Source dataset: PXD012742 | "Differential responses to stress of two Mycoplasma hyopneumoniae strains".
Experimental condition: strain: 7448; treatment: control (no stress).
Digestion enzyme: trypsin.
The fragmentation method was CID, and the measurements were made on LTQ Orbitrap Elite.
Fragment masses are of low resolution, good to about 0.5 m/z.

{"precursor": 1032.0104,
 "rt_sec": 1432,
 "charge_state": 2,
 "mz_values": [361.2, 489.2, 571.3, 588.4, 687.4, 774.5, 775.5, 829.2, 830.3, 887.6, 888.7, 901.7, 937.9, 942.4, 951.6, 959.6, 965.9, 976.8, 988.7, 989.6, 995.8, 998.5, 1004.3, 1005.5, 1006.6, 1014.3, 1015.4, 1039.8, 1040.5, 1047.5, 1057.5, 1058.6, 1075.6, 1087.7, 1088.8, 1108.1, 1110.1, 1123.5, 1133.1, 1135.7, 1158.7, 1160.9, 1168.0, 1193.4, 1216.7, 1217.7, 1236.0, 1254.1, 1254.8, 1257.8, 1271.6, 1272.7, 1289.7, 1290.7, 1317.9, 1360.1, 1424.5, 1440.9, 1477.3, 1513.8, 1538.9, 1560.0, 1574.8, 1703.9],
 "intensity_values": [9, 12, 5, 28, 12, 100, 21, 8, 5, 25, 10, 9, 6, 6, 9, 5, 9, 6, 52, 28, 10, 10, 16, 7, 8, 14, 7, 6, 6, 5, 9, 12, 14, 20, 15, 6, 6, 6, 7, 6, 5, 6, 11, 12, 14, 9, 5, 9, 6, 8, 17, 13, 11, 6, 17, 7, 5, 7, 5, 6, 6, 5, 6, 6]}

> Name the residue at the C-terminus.
Arginine (R)

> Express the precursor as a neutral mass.
Applying (m/z − 1.00728) × 2 yields 2062.006 Da.

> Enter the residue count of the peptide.
The peptide is 19 residues long.

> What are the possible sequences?
STAEDNQTEVTISVVQGER
Confidence: 0.99
Other contenders: nothing close

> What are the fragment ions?
361.2 y3 | 489.2 y4 | 571.3 y5-NH3 | 588.4 y5 | 687.4 y6 | 774.5 y7 | 775.5 y7 13C | 887.6 y8 | 888.7 y8 13C | 988.7 y9 | 989.6 y9 13C | 1047.5 a10 | 1057.5 b10-H2O | 1058.6 b10-NH3 | 1075.6 b10 | 1087.7 y10 | 1088.8 y10 13C | 1158.7 b11-H2O | 1216.7 y11 | 1217.7 y11 13C | 1271.6 b12-H2O | 1272.7 b12-H2O 13C | 1289.7 b12 | 1290.7 b12 13C | 1317.9 y12 | 1560.0 y14 | 1574.8 b15

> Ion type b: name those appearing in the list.
b10, b12 and b15.

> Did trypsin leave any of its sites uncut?
No missed sites.

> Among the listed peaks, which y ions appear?
y3, y4, y5, y6, y7, y8, y9, y10, y11, y12 and y14.

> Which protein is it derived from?
Chaperone protein DnaK (dnaK, Q4AAR4, Mesomycoplasma hyopneumoniae), residues 399 to 417.